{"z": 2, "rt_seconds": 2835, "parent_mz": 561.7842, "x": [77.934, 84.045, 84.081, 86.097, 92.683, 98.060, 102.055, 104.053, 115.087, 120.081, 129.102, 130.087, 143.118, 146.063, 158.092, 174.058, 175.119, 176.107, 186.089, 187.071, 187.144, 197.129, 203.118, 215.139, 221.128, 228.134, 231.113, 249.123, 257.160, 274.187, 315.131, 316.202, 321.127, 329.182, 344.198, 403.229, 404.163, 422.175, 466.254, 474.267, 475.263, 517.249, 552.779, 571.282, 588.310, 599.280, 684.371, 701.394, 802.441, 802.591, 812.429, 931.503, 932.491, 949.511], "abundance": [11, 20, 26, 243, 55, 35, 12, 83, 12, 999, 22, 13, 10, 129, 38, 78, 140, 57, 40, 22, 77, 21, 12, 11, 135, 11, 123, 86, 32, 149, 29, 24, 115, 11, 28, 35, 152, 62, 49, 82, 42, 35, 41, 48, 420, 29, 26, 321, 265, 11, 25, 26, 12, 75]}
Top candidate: [Acetyl]-MFTINAEVR, firm
Modified residues: acetylation on the N-terminus; Calculated mass: 1121.5539 Da; Mass error: -0.1 ppm; Matched intensity: 92%; Cleavages seen: 8 of 8; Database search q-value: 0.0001; Observed mass: 1121.554 Da; Stretches of unproven order: none
Ion assignments:
imm. E-H2O: 84.045
imm. L/I: 86.097
imm. E: 102.055
imm. M: 104.053
imm. F: 120.081
a1: 146.063
y1-NH3: 158.092
b1: 174.058
y1: 175.119
NA internal: 186.089
TI-CO internal: 187.144
TI-H2O internal: 197.129
TI internal: 215.139
FT-CO internal: 221.128
IN internal: 228.134
FT-H2O internal: 231.113
FT internal: 249.123
y2-NH3: 257.160
y2: 274.187
NAE internal: 315.131
b2: 321.127
TIN internal: 329.182
y3: 403.229
b3-H2O: 404.163
b3: 422.175
y8-H2O²⁺: 466.254
y4: 474.267
y8²⁺: 475.263
b4-H2O: 517.249
precursor-H2O²⁺: 552.779
y5-NH3: 571.282
y5: 588.310
y6-NH3: 684.371
y6: 701.394
y7: 802.441
y8-H2O: 931.503
y8-NH3: 932.491
y8: 949.511

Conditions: Digestion enzyme: trypsin. Ion dissociation was performed by HCD.